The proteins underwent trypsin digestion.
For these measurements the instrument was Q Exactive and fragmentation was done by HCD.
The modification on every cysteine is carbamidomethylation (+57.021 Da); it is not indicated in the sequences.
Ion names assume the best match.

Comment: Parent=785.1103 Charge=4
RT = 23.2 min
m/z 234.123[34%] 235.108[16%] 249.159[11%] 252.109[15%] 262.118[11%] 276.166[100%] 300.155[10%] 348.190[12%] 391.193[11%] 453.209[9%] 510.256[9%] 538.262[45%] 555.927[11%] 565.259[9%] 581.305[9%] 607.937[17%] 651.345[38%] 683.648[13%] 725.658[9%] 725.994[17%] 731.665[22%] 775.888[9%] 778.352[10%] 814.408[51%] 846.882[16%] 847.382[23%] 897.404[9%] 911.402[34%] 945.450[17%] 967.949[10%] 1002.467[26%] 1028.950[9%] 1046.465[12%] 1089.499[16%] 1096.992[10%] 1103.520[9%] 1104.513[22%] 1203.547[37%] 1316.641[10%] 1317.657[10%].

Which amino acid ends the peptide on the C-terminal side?
Arginine (R)

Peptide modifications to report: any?
No, none to report.

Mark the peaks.
276.166: y2
391.193: y3
538.262: y4
651.345: y5
814.408: y6
945.450: y7
1002.467: y8
1089.499: y9
1203.547: y10
1316.641: y11
453.209: b4
581.305: b5
778.352: b14(2+)
846.882: b15(2+)
911.402: b16(2+)
607.937: b16(3+)
967.949: b17(2+)
683.648: b18(3+)
1096.992: b20(2+)
731.665: b20(3+)
847.382: b15(2+) 13C

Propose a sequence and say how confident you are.
SVEHKDASEEERASHEINSGMYIFDTR
Posterior probability: 0.99

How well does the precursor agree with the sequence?
Theoretical m/z 785.1112; mass error -1.1 ppm.

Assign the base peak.
The m/z 276.166 peak is y2, meaning the last 2 residues (TR), charge 1+.

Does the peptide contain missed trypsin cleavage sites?
The missed-cleavage count is 2, with no cut after K5 and R12.